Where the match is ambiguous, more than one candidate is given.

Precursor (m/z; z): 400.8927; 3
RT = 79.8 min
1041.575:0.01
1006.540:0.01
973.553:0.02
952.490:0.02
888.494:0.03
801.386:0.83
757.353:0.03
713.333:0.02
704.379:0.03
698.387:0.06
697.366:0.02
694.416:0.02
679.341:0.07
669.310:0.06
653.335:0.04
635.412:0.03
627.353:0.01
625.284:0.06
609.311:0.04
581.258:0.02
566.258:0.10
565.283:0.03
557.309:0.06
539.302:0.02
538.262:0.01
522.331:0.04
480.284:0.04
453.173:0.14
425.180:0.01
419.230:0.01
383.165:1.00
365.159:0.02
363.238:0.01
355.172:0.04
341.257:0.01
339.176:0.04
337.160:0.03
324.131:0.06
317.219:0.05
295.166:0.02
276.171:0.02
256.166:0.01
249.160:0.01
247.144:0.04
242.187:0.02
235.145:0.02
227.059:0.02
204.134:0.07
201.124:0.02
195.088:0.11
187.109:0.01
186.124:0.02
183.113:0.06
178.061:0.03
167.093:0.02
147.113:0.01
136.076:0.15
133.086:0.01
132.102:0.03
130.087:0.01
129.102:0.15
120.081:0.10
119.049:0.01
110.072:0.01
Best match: GHEEIIKVYL (confident)
PTMs: none; Elemental formula: C56H89N13O16; Mass error: +1.0 ppm; Bonds covered: 7 of 9; From protein: Tuftelin (TUFT1, Q9NNX1); Organism: Homo sapiens
Fragment assignments:
1041.575:0.01 = none
1006.540:0.01 = none
973.553:0.02 = none
952.490:0.02 = none
888.494:0.03 = b8-H2O
801.386:0.83 = none
757.353:0.03 = none
713.333:0.02 = none
704.379:0.03 = none
698.387:0.06 = none
697.366:0.02 = none
694.416:0.02 = none
679.341:0.07 = b6
669.310:0.06 = none
653.335:0.04 = none
635.412:0.03 = y5
627.353:0.01 = none
625.284:0.06 = none
609.311:0.04 = none
581.258:0.02 = none
566.258:0.10 = b5
565.283:0.03 = none
557.309:0.06 = none
539.302:0.02 = none
538.262:0.01 = a5
522.331:0.04 = y4
480.284:0.04 = none
453.173:0.14 = b4
425.180:0.01 = a4
419.230:0.01 = none
383.165:1.00 = none
365.159:0.02 = none
363.238:0.01 = none
355.172:0.04 = none
341.257:0.01 = none
339.176:0.04 = none
337.160:0.03 = none
324.131:0.06 = b3
317.219:0.05 = none
295.166:0.02 = y2
276.171:0.02 = none
256.166:0.01 = none
249.160:0.01 = none
247.144:0.04 = none
242.187:0.02 = none
235.145:0.02 = none
227.059:0.02 = none
204.134:0.07 = none
201.124:0.02 = none
195.088:0.11 = b2
187.109:0.01 = none
186.124:0.02 = none
183.113:0.06 = none
178.061:0.03 = none
167.093:0.02 = a2
147.113:0.01 = none
136.076:0.15 = imm(Y)
133.086:0.01 = none
132.102:0.03 = y1
130.087:0.01 = none
129.102:0.15 = none
120.081:0.10 = none
119.049:0.01 = none
110.072:0.01 = imm(H)
Apparently also in the isolation window: EVFKAFYLGK, 3+, precursor 401.23. Ions: y1 147.113, y2 204.134, y3 317.219, y4 480.284, y5 627.353, y6 698.387, y8 973.553

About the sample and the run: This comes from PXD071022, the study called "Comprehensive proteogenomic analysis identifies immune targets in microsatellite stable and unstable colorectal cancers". The sample originates from Homo sapiens. Experimental condition: material: primary tumor tissue (colon); clinical group: colorectal adenocarcinoma; extract: HLA class I peptides (W6/32 immunoprecipitation). Enzyme field: none; sample not digested. Mass spectrometer used: Orbitrap Ascend.